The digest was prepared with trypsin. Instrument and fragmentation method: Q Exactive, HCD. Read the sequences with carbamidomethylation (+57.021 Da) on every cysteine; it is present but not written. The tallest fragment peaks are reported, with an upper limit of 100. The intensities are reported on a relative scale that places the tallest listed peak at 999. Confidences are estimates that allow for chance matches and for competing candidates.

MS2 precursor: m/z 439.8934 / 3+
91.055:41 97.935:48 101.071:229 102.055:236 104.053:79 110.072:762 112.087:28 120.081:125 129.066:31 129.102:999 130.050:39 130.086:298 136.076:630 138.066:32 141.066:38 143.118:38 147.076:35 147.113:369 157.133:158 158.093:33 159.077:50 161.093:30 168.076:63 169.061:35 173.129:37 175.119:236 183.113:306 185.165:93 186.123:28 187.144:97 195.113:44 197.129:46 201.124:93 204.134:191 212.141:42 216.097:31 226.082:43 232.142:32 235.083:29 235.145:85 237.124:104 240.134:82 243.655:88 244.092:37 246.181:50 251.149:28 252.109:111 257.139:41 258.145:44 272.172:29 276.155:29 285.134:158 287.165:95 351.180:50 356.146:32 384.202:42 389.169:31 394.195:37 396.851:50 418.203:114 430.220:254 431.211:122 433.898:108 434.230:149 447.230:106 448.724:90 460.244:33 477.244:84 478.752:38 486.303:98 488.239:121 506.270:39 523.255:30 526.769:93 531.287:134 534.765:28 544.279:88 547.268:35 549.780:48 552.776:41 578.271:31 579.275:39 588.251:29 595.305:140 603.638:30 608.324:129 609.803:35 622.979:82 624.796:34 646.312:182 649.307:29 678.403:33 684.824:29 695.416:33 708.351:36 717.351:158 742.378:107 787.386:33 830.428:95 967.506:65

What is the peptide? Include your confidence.
1) VNHHLADLNER	0.99

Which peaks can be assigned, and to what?
175.119 y1; 418.203 y3; 531.287 y4; 646.312 y5; 717.351 y6; 830.428 y7; 967.506 y8; 552.776 y9++; 609.803 y10++; 351.180 b3; 488.239 b4; 787.386 b7; 394.195 b7++; 158.093 y1-NH3; 257.139 y4-H2O++; 186.123 a2; 460.244 a4; 433.898 p-H2O+++; 389.169 internal NHH; 102.055 imm. E; 110.072 imm. H; 112.087 imm. R-NH3; 434.230 p-H2O+++ M+1

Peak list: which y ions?
y1, y3, y4, y5, y6, y7, y8, y9 and y10.

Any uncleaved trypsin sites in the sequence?
Zero.

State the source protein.
Uncharacterized protein (NEMVEDRAFT_v1g171362, A7SJR5), residues 886 to 896.